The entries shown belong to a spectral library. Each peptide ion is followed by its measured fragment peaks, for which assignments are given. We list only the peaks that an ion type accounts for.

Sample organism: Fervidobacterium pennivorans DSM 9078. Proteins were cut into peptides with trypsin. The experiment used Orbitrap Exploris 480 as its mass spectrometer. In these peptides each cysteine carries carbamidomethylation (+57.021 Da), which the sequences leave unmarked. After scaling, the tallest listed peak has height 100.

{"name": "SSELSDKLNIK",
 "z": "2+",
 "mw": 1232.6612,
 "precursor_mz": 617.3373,
 "peak_mz": [129.10,130.09,147.08,147.11,157.06,175.07,199.07,215.14,217.08,228.13,243.13,260.20,286.10,304.11,374.24,409.24,465.78,487.32,521.30,530.31,573.82,608.34,608.83,615.42,800.45,817.48,860.43,913.53,914.54,930.56,974.48,1059.60,1087.56],
 "h": [100,52,40,93,36,46,12,24,15,10,21,15,85,49,24,9,20,17,20,18,17,16,9,23,10,90,10,24,25,47,21,24,11],
 "ann": ["y1-H2O","y1-NH3","a2","y1","b2-H2O","b2","int. SE-H2O","int. EL-CO","int. SE","int. LN","int. EL","y2","b3-H2O","b3","y3","y7²⁺","y8²⁺","y4","y9-H2O²⁺","y9²⁺","y10²⁺","prec-H2O²⁺","prec-NH3²⁺","y5","y7-NH3","y7","b8","y8-NH3","y8-NH3 13C","y8","b9","y9","b10"]}
Est. probability: 99%

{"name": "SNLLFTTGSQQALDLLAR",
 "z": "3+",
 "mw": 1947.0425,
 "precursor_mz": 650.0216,
 "peak_mz": [120.08,175.12,185.06,202.08,229.13,246.16,294.18,315.16,359.24,428.25,472.32,505.29,557.31,587.35,658.34,700.43,771.46,899.53,1171.65],
 "h": [51,32,10,100,8,14,15,66,10,18,33,10,11,39,13,54,56,39,14],
 "ann": ["imm F","y1","b2-NH3","b2","y2-NH3","y2","y5²⁺","b3","y3","b4","y4","y9-H2O²⁺","b5-H2O","y5","b6-H2O","y6","y7","y8","y11"]}
Est. probability: 99%

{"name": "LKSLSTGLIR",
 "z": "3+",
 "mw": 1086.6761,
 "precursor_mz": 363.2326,
 "peak_mz": [175.12,201.15,242.19,271.18,288.20,329.22,401.29,458.31,541.34,559.36,846.51],
 "h": [87,8,15,19,72,8,32,100,7,25,7],
 "ann": ["y1","y3²⁺","b2","y2-NH3","y2","b3","y3","y4","y5-H2O","y5","y8"]}
Est. probability: 99%

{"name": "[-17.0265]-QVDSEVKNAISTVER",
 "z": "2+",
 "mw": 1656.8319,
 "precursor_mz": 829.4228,
 "peak_mz": [175.12,183.11,193.10,199.07,211.11,217.08,228.17,326.13,395.16,413.17,504.28,509.29,524.20,542.21,558.82,591.31,641.27,666.86,704.39,775.43,820.42,820.91,883.41,889.47,1017.57,1116.64],
 "h": [41,10,11,38,11,16,13,14,26,28,9,20,37,24,12,43,9,19,28,40,11,23,11,100,78,25],
 "ann": ["y1","a2","b2-H2O","int. SE-H2O","b2","int. SE","int. VK","b3","b4-H2O","b4","y4","y9²⁺","b5-H2O","b5","y10²⁺","y5","b6","y12²⁺","y6","y7","prec-H2O²⁺","prec-NH3²⁺","b8","y8","y9","y10"]}
Est. probability: 99%